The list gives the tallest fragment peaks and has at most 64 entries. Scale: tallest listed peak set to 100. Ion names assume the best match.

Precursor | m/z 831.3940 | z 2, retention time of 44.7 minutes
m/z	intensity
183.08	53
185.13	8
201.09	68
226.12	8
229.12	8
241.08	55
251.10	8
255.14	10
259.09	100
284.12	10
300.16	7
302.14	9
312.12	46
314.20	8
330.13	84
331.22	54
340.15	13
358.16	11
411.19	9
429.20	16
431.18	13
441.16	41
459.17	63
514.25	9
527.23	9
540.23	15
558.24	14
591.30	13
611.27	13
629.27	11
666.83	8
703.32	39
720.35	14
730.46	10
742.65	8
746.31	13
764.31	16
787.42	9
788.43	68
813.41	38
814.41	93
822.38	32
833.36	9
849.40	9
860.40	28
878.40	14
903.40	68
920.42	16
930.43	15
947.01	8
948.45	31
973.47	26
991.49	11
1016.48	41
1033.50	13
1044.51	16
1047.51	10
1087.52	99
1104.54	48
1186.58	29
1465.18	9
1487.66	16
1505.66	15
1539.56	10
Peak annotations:
b2-H2O	183.08
int. AL	185.13
b2	201.09
int. EV	229.12
int. EE-H2O	241.08
int. EE	259.09
int. EVA	300.16
a3	302.14
b3-H2O	312.12
y2-NH3	314.20
b3	330.13
y2	331.22
int. EEV-H2O	340.15
int. EEV	358.16
int. AEEV	429.20
a4	431.18
b4-H2O	441.16
b4	459.17
b5-H2O	540.23
b5	558.24
y4	591.30
b6-H2O	611.27
b6	629.27
y11++	666.83
y5-NH3	703.32
y5	720.35
b8	813.41
parent-H2O++	822.38
y6	849.40
y7-NH3	903.40
y7	920.42
y8-NH3	1016.48
y8	1033.50
y9-NH3	1087.52
y9	1104.54
y10-NH3	1186.58
b13	1487.66
Ranked matches: {"EAEEVALAEEMERR": "99%"}
PTMs: none
Formula: C67H112N20O27S
Calculated mass: 1660.7726 Da
Intensity explained: 71%
Bonds covered: 11 of 13
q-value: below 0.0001
Order taken from the database: E1-A2, M11-E12

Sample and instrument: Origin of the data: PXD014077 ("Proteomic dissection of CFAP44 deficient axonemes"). The material is from Leishmania mexicana MHOM/GT/2001/U1103. Sample details: strain: MHOM/GT/2001/U1103 Cas9 T7; material: flagellar skeletons (axonemes) of promastigotes; genotype: parental (Cas9 T7); extract: detergent- and salt-insoluble flagellar skeleton fraction. The proteins underwent trypsin digestion. Instrument: Q Exactive, HCD.